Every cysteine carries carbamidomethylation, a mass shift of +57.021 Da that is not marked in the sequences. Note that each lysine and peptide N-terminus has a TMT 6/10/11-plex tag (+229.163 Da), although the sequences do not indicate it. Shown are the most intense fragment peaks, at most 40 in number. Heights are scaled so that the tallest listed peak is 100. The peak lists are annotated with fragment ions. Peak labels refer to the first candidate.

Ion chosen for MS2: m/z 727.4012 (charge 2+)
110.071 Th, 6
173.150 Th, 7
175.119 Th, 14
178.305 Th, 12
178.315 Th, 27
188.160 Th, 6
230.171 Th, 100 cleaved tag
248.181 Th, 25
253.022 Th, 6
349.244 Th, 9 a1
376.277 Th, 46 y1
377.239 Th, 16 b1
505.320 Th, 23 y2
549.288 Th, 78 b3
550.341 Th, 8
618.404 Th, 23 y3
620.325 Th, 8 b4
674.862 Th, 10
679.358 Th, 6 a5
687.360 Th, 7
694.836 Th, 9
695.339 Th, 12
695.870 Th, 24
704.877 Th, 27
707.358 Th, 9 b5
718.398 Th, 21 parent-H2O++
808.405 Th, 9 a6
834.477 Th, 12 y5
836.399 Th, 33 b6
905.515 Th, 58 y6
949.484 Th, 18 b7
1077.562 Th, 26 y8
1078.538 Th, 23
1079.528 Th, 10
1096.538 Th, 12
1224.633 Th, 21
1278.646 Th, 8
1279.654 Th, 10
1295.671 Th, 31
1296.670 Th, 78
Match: FGDASEIEK (firm)
Elemental formula: C59[13C]8H106N12[15N]2O21; Explained intensity: 56%; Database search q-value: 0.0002; Neutral mass: 1452.788 Da

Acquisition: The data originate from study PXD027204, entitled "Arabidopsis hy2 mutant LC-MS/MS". The sample is from Arabidopsis thaliana. The study asks how the phytochromobilin synthase gene HY2 takes part in the salt stress response of Arabidopsis. Seedlings of wild type (Col-4) and the hy2 mutant were treated with 200 mM NaCl or water (mock) for 5 h. Proteins were compared by TMT6-labelled quantitative proteomics with peptide pre-fractionation. Conditions of this sample: strain: Col-4; material: seedlings; genotype: wild type; medium: half-strength Murashige and Skoog, 1% sucrose, agar; fraction: 5. Proteolysis was carried out with trypsin. Run on Orbitrap Fusion Lumos, fragmented with HCD.